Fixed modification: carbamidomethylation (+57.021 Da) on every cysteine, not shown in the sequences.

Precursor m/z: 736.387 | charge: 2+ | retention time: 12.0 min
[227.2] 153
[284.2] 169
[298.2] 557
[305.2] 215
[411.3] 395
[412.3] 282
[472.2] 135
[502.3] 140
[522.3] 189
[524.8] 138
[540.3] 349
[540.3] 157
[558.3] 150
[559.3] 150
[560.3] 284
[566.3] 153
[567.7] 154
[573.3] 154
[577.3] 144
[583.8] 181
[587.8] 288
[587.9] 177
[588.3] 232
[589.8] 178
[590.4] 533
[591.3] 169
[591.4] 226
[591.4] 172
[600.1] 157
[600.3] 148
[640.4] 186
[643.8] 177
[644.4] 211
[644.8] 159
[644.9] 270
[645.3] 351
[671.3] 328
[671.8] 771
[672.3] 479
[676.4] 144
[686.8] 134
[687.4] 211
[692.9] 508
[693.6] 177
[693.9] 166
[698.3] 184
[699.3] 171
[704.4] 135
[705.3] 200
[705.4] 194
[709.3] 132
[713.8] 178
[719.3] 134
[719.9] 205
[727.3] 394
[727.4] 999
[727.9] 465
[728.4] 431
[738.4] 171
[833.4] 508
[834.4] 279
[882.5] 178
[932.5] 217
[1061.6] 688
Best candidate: SPLLEVQDRETGK [high]
Modifications: none
Calculated monoisotopic mass: 1470.7678 Da
Backbone bonds with an ion: 9 of 12
Protein match: Glutathione S-transferase 1 (GTT1, P40582)
Position in protein: 56-68
Protein's organism: Saccharomyces cerevisiae
What each peak is: {"305.2": "y3", "590.4": "y5", "705.3": "y6", "833.4": "y7", "932.5": "y8", "1061.6": "y9", "587.8": "y10 2+", "644.4": "y11 2+", "692.9": "y12 2+", "298.2": "b3", "411.3": "b4", "540.3": "b5", "882.5": "b8", "573.3": "y5-NH3", "687.4": "y6-H2O", "522.3": "b5-H2O", "727.4": "p-H2O 2+", "591.3": "y5 M+1", "834.4": "y7 M+1"}

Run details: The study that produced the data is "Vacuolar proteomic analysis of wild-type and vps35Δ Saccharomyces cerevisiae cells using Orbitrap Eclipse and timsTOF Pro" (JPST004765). Species of origin: Saccharomyces cerevisiae. Sample conditions: strain: BY4741; material: isolated vacuoles; genotype: wild type; time: stationary phase. Protease used: trypsin. Fragment tolerance: 0.5 m/z.